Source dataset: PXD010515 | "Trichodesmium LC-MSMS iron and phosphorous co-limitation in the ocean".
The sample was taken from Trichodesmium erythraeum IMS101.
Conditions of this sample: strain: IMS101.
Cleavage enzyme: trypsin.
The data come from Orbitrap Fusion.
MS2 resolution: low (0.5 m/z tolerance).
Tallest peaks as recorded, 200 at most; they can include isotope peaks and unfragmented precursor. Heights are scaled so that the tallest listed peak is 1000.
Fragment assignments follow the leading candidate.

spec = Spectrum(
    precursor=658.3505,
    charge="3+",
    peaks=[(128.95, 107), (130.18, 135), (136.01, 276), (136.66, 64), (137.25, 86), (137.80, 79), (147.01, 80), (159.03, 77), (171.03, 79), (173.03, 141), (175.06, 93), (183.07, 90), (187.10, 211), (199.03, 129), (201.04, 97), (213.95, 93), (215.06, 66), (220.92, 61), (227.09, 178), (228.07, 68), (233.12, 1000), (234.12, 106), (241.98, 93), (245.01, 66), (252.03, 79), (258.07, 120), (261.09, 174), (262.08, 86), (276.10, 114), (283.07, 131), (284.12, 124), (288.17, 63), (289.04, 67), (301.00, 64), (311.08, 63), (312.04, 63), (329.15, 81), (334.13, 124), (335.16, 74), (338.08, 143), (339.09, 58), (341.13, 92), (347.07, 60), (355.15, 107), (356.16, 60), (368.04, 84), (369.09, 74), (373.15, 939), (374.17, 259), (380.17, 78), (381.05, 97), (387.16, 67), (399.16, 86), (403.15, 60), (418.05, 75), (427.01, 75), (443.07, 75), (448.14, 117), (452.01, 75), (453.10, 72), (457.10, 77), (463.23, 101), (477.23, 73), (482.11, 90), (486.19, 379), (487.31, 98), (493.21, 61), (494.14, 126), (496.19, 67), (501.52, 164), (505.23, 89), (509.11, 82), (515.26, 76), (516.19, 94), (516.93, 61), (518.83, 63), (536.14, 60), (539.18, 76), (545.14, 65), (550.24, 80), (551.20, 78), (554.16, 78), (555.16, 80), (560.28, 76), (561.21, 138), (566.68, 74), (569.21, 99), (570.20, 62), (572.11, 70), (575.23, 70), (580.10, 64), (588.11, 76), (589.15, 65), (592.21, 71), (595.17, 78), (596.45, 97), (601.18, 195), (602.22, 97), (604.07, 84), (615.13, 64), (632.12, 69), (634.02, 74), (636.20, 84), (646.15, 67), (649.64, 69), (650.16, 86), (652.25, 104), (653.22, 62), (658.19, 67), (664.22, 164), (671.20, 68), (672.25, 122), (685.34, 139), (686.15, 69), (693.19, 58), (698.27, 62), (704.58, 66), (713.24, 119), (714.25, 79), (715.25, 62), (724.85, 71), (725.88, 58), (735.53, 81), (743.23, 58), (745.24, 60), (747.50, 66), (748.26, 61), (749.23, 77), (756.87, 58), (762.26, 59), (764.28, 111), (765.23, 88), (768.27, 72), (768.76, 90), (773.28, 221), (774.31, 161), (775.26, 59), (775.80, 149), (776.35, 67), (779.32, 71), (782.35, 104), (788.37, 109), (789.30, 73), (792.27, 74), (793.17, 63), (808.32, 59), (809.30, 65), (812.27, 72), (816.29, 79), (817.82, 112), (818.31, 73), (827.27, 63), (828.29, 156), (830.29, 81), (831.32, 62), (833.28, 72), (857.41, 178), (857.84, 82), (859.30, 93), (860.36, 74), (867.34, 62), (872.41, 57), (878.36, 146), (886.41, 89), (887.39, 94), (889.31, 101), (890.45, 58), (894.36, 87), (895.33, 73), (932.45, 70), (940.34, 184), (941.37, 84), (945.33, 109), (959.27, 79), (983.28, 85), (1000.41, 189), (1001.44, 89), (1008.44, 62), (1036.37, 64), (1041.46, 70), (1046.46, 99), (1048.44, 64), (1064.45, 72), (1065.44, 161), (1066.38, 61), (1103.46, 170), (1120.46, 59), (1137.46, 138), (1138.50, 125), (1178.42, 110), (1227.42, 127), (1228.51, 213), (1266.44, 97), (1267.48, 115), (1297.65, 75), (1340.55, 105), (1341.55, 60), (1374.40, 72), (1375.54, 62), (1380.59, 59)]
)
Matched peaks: 233.12 (a2+), 373.15 (y3+), 486.19 (y4+), 136.01 (imm(Y)), 374.17 (y3+ M+1), 773.28 (y7+), 601.18 (y5+), 1000.41 (y9+), 261.09 (b2+), 775.80 (y14++), 1137.46 (y10+), 1138.50 (y10+ M+1), 672.25 (y6+), 258.07 (y2-H2O+), 276.10 (y2+), 355.15 (y3-H2O+), 652.25 (parent-H2O+++), 569.21 (y10++), 602.22 (y5+ M+1), 1266.44 (y11+), 886.41 (y8+), 1001.44 (y9+ M+1), 147.01 (y1+), 818.31 (b7-H2O+)
Peptide call: LFYGIIEHNITADLPEK (0.99)
Monoisotopic mass: 1972.0306 Da; Precursor mass error: -0.5 ppm; Share of listed intensity explained: 26%; Cleavages seen: 13 of 16; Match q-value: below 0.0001; Species: Trichodesmium erythraeum